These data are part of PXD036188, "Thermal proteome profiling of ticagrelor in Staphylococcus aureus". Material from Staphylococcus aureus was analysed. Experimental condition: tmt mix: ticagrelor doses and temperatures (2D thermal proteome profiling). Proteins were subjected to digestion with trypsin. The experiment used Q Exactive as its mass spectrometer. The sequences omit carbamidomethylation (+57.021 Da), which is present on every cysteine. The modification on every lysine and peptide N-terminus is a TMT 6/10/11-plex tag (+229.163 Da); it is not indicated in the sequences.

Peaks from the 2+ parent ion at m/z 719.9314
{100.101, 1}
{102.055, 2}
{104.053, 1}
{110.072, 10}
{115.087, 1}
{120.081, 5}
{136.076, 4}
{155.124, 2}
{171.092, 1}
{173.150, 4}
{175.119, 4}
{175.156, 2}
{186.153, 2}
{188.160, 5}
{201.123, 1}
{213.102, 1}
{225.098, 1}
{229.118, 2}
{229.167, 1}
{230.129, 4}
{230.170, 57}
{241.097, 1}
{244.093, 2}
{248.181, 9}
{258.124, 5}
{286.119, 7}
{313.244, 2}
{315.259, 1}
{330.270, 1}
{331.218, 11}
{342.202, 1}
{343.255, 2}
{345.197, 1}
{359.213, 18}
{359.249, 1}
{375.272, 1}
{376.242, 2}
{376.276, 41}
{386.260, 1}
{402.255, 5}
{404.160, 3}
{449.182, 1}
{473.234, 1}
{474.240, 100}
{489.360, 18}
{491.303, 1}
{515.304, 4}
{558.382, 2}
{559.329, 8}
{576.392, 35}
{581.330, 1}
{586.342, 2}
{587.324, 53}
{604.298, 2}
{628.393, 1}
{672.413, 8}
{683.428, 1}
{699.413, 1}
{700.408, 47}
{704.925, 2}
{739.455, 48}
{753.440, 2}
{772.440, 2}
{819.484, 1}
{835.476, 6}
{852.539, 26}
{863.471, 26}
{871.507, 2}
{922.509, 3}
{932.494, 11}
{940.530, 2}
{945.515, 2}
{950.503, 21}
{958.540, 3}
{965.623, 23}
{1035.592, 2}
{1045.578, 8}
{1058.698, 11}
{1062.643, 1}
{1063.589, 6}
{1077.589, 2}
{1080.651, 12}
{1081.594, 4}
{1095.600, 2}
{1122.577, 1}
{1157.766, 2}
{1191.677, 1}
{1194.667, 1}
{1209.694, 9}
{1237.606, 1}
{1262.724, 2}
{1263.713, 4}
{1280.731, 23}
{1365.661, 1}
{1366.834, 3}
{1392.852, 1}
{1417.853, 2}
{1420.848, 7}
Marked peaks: 376.276: y1 | 489.360: y2 | 576.392: y3 | 739.455: y4 | 852.539: y5 | 965.623: y6 | 1080.651: y7 | 359.213: b1 | 474.240: b2 | 587.324: b3 | 700.408: b4 | 863.471: b5 | 950.503: b6 | 1063.589: b7 | 359.249: y1-NH3 | 558.382: y3-H2O | 1062.643: y7-H2O | 932.494: b6-H2O | 1045.578: b7-H2O | 331.218: a1 | 559.329: a3 | 672.413: a4 | 835.476: a5 | 922.509: a6 | 1035.592: a7 | 201.123: internal-SL | 229.118: internal-DI | 342.202: internal-DII | 102.055: imm E | 136.076: imm Y | 230.170: tag ion
Best hit: EDIIYSLK
Probability correct: 99%
Mods: only the fixed ones
Monoisotopic mass: 1437.8485 Da
Share of listed intensity explained: 75%
Residues the ladder does not order: none